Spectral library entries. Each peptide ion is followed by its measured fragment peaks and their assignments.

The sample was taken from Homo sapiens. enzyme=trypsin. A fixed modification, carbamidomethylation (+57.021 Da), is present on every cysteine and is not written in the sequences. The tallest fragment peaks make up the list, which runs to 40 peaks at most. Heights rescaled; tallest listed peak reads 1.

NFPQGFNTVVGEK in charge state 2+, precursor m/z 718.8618
234.123:0.05 [a2] | 262.116:0.02 [b2]
333.175:0.02 [y3] | 343.154:0.01
359.168:0.01 [b3] | 383.165:0.01
432.240:0.03 [y4] | 470.198:0.01 [b4-NH3]
527.222:0.01 [b5-NH3] | 530.777:0.02 [y10-H2O++]
531.315:0.01 [y5] | 539.776:0.02 [y10++]
581.797:0.01 | 632.361:0.01 [y6]
666.827:0.01 | 667.337:0.01
710.348:0.02 [precursor-NH3++] | 726.357:0.02
746.406:0.01 [y7] | 842.420:0.02
893.473:0.01 [y8] | 950.496:0.16 [y9]
966.477:0.01 | 1060.503:0.02
1078.553:0.02 [y10] | 1087.520:0.02 [b10-NH3]
1157.575:0.07 [y11-H2O] | 1158.578:0.07 [y11-NH3]
1175.603:1.00 [y11] | 1322.682:0.05 [y12]
1418.735:0.02 | 1437.776:0.01
Confidence: 99%

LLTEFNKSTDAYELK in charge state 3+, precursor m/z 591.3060
260.196:0.25 [y2] | 332.431:0.08
389.238:0.11 [y3] | 438.230:0.10
447.739:0.09 | 454.231:0.10
532.934:0.08 | 551.596:0.09
564.748:0.10 | 585.285:0.12
585.637:0.20 [precursor-NH3+++] | 610.323:0.09
624.343:0.10 | 650.323:0.11
658.329:0.23 [y11++] | 667.051:0.09
679.867:0.09 | 681.365:0.09
688.368:0.11 | 688.879:0.09
743.411:0.16 | 747.354:0.11
747.849:0.11 [b13-H2O++] | 764.357:0.16 [y13-H2O++]
769.854:0.09 | 773.372:0.44 [y13++]
831.419:0.08 | 839.412:0.16 [y7]
915.013:0.14 | 926.447:0.21 [y8]
966.515:0.11 | 1004.466:0.11
1013.422:0.09 | 1054.547:0.19 [y9]
1128.525:0.17 | 1168.586:0.18 [y10]
1444.680:0.18 [y12] | 1545.731:1.00 [y13]
1640.819:0.25 [y14-H2O] | 1658.838:0.31 [y14]
Confidence: 99%